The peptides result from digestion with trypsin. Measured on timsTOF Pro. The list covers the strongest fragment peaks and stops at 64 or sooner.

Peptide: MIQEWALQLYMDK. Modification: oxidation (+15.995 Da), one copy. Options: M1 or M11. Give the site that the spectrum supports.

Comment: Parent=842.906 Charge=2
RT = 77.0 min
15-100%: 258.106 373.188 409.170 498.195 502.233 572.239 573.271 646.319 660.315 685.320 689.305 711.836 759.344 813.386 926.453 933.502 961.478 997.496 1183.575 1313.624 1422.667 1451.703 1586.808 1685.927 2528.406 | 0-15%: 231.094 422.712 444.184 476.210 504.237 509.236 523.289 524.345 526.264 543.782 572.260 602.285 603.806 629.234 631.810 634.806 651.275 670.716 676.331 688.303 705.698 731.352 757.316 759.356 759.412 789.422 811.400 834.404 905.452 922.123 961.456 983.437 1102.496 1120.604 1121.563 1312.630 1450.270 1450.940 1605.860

Evidence: y7 at 926.453, y8 at 997.496 and y9 at 1183.575. Fits M11. Does not fit M1. M11 is the site: MIQEWALQLYM(ox)DK.

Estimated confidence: very strong, 99%
Interpreted peaks: [(258.11, "int(QE)"), (373.19, "b3"), (409.17, "y3"), (444.18, "int(QEW)"), (502.23, "b4"), (572.24, "y4"), (660.32, "a5"), (685.32, "y5"), (688.30, "b5"), (711.84, "y11-H2O 2+"), (731.35, "a6"), (759.34, "b6"), (813.39, "y6"), (834.40, "p-NH3 2+"), (926.45, "y7"), (933.50, "y8-CH4SO"), (997.50, "y8"), (1183.58, "y9"), (1312.63, "y10"), (1422.67, "y11-H2O")]